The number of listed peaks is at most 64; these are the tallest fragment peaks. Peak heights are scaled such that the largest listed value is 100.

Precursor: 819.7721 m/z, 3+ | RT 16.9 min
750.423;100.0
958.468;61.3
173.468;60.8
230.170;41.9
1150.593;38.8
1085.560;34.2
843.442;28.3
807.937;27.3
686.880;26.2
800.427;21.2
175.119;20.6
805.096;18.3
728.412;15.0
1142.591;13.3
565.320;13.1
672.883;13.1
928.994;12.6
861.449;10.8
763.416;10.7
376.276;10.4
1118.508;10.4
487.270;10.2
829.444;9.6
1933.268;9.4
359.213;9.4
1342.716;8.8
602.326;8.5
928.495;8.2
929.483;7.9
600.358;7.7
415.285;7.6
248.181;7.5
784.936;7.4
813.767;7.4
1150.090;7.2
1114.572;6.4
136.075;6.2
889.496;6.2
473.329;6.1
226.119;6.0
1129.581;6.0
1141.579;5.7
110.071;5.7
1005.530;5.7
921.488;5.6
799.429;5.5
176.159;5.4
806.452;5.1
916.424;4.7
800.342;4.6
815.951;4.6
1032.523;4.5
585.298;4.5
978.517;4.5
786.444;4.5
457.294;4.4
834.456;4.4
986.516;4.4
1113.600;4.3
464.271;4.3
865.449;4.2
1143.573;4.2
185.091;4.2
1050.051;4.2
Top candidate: (tmt)-EQLQDN(deam)GK(tmt)PSTPTPGTTAR (high, 99%)
Calculated monoisotopic mass: 2456.2913 Da
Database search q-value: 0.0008
Protein: Carboxylesterase family protein (CTHT_0002340, G0RZB2)
Position in protein: 349-367
Species: Chaetomium thermophilum
Observed mass: 2456.294 Da
Order taken from the database: G7-K8, P9-T11, P12-T13, P14-G15, T16-A18
Labelled peaks: {"y1": 175.12, "y6": 602.33, "y8": 800.43, "y11": 1085.56, "y13 2+": 750.42, "y14 2+": 807.94, "y15 2+": 865.45, "y16 2+": 929.48, "y18 2+": 1050.05, "b1": 359.21, "b2": 487.27, "b3": 600.36, "b4": 728.41, "b5": 843.44, "b6": 958.47, "b8 2+": 686.88, "b11 2+": 829.44, "b13 2+": 928.50, "b15 2+": 1005.53, "y6-NH3": 585.30, "y14-NH3 2+": 799.43, "parent-H2O 3+": 813.77, "internal PS": 185.09, "internal GK(tmt)": 415.29, "tag ion": 230.17, "b13 2+ isotope": 928.99}

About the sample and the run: The material is from Thermochaetoides thermophila. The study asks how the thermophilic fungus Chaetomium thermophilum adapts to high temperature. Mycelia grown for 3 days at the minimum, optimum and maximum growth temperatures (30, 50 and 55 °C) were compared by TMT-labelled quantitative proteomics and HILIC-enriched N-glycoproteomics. Recorded for this sample: strain: CGMCC 3.17990; material: mycelium; medium: CCM medium; time: 3 days growth; temperature: 30, 50 and 55 °C mixed in one TMT set; fraction: 4. Protease used: trypsin. Note that the data were acquired on Q Exactive Plus with HCD fragmentation.